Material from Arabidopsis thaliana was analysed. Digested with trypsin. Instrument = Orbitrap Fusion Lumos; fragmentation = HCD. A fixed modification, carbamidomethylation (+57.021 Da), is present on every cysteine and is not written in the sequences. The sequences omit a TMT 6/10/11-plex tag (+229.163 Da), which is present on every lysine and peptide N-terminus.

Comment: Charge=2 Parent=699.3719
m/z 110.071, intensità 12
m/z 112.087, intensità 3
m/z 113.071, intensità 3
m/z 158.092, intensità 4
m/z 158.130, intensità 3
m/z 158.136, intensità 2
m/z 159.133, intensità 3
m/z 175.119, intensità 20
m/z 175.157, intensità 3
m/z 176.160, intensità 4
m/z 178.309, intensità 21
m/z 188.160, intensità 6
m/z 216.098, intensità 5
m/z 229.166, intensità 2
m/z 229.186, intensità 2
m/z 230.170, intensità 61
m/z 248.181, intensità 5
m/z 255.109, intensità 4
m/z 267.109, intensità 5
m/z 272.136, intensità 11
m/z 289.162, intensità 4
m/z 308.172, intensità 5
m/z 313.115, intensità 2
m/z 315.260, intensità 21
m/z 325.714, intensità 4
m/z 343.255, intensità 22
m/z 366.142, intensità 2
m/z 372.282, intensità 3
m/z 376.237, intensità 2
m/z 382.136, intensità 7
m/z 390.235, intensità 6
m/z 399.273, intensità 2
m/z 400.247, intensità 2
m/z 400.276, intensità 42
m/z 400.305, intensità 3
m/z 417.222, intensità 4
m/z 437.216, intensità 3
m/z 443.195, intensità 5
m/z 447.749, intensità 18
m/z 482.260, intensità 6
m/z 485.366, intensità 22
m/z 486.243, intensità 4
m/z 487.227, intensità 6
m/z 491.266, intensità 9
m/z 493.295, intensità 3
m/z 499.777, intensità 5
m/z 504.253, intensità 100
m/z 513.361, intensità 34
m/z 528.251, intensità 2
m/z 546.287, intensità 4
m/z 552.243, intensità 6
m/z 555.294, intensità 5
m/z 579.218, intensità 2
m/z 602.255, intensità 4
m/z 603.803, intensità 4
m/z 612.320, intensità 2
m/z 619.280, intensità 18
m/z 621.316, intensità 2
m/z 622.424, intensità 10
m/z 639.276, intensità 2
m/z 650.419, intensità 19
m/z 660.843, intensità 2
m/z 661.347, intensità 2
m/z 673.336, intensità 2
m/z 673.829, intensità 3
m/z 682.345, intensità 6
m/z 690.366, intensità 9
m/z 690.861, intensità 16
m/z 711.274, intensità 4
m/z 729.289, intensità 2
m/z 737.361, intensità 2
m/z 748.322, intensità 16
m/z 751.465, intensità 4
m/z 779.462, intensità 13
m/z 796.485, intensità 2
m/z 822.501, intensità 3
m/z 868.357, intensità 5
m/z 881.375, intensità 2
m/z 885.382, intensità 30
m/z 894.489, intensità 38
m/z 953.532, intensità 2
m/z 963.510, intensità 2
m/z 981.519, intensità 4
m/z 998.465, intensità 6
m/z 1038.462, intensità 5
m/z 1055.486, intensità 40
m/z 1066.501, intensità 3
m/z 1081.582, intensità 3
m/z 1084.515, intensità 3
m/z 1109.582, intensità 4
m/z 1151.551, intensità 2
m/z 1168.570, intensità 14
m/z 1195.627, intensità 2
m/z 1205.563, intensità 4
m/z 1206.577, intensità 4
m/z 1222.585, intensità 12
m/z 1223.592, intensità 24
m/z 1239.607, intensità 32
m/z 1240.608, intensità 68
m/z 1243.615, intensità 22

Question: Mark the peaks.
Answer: 175.119 (y1 +R), 289.162 (y2 +N), 417.222 (y3 +Q), 504.253 (y4 +S), 619.280 (y5 +D), 748.322 (y6 +E), 885.382 (y7 +H), 443.195 (y7 2+), 998.465 (y8 +I), 1055.486 (y9 +G), 528.251 (y9 2+), 343.255 (b1 +L), 400.276 (b2 +G), 513.361 (b3 +I), 650.419 (b4 +H), 779.462 (b5 +E), 390.235 (b5 2+), 894.489 (b6 +D), 447.749 (b6 2+), 981.519 (b7 +S), 491.266 (b7 2+), 1109.582 (b8 +Q), 555.294 (b8 2+), 612.320 (b9 2+ +N), 158.092 (y1-NH3), 272.136 (y2-NH3), 486.243 (y4-H2O), 487.227 (y4-NH3), 602.255 (y5-NH3), 868.357 (y7-NH3), 1038.462 (y9-NH3), 963.510 (b7-H2O), 482.260 (b7-H2O 2+), 546.287 (b8-H2O 2+), 603.803 (b9-NH3 2+), 315.260 (a1), 372.282 (a2), 485.366 (a3), 622.424 (a4), 751.465 (a5), 953.532 (a7), 1081.582 (a8), 690.366 (p-H2O 2+), 690.861 (p-NH3 2+), 216.098 (int SQ), 267.109 (int HE), 308.172 (int GIH), 382.136 (int HED), 437.216 (int GIHE), 110.071 (imm. H), 112.087 (imm. R-NH3), 230.170 (whole tag)

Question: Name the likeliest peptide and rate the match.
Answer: {"LGIHEDSQNR": 0.99}

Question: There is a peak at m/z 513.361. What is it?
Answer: The peak at m/z 513.361 is assigned to b3, which represents the first 3 residues (LGI), charge 1+.

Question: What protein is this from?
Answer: Heat shock protein 90-1 (HSP90-1, P27323), residues 419 to 428 (shared; other genes: 14).

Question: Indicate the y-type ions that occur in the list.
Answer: y1, y2, y3, y4, y5, y6, y7, y8 and y9.